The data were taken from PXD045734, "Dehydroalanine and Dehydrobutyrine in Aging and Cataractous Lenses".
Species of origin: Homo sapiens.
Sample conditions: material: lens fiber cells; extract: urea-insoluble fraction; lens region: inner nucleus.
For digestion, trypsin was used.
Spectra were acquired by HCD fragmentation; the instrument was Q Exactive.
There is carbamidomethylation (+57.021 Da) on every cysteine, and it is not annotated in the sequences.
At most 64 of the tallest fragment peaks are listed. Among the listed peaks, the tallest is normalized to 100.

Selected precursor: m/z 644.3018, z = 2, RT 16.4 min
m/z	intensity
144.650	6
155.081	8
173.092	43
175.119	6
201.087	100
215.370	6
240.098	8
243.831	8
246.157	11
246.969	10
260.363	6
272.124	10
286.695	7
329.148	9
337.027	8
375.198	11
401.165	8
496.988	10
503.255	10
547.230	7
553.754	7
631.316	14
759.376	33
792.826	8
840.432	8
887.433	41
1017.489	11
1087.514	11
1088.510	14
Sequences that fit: {"AEAEQQQQERA": 0.99}
Modifications: none
Elemental formula: C50H82N18O22
Monoisotopic mass: 1286.5851 Da
Cleavages seen: 8 of 10
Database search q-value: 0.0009
Neutral mass: 1286.589 Da
Residues the ladder does not order: A1-E2, R10-A11
Annotated peaks: 173.092 -> a2, 201.087 -> b2, 246.157 -> y2, 272.124 -> b3, 329.148 -> AEQ internal, 375.198 -> y3, 401.165 -> b4, 503.255 -> y4, 631.316 -> y5, 759.376 -> y6, 887.433 -> y7, 1087.514 -> y9, 1088.510 -> y9 isotope